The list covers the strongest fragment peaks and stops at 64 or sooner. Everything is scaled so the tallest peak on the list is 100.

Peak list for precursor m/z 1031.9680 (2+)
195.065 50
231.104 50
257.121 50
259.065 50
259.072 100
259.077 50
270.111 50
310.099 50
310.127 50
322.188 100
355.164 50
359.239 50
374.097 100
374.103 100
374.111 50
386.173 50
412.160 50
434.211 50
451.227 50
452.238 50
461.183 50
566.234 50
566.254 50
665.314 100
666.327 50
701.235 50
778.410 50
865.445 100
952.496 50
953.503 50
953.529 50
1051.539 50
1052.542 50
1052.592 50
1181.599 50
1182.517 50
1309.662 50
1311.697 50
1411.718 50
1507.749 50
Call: EM(+15.99)DFNTEEVSSIVDEFR, probability 0.90
Calculated mass: 2061.8837 Da
Share of listed intensity explained: 33%
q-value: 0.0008
Stretches of unproven order: E1-E8, V9-S10, F16-R17
Assignments: 259.077 -> b2-H2O; 322.188 -> y2; 374.103 -> b3-H2O; 434.211 -> y3-NH3; 451.227 -> y3; 566.254 -> y4; 665.314 -> y5; 778.410 -> y6; 865.445 -> y7; 1051.539 -> y9; 1052.542 -> y9 isotope

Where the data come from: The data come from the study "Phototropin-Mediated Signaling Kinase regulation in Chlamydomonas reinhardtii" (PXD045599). Organism: Chlamydomonas reinhardtii. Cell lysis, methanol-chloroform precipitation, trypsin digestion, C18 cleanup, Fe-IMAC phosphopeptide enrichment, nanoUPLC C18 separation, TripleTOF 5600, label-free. Proteins were digested with trypsin. Instrument used: TripleTOF 5600.